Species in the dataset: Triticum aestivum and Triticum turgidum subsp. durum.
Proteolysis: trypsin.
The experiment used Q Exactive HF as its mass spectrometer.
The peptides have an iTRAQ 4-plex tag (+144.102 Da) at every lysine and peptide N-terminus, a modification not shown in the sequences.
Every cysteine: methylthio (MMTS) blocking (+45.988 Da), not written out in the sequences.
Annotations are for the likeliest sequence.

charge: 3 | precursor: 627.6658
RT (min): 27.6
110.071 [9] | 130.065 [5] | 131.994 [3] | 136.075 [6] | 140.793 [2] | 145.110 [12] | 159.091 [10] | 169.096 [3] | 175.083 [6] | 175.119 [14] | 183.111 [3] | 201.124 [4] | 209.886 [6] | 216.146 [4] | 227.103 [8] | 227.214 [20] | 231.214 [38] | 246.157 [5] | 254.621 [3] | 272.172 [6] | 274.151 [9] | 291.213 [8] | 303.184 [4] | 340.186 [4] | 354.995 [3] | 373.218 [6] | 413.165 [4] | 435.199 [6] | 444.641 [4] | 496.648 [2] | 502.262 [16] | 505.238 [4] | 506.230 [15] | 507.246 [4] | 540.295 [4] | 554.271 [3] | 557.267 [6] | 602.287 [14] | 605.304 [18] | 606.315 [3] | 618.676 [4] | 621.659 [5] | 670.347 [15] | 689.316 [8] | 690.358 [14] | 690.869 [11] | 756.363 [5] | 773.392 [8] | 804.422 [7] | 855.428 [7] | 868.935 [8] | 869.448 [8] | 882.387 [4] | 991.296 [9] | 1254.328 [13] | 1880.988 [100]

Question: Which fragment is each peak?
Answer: 175.119 y1 +R, 272.172 y2 +P, 773.392 y6, 606.315 y10^2, 690.358 y12^2 +PA, 804.422 y14^2 +VE, 274.151 b1 +E, 373.218 b2 +V, 502.262 b3 +E, 670.347 b5 +PA, 540.295 y4-NH3, 756.363 y6-NH3, 855.428 y7-NH3, 246.157 a1, 621.659 precursor-H2O^3, 1880.988 precursor, 340.186 int. PEL, 145.110 whole tag

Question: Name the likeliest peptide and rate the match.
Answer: EVEPAPELVSEERPR [0.99]

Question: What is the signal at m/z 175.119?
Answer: At m/z 175.119: y1, corresponding to the last residue (R), charge 1+.

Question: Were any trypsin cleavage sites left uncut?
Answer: Missed sites: 0.

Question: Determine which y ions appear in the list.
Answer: y1, y2, y6, y10, y12 and y14.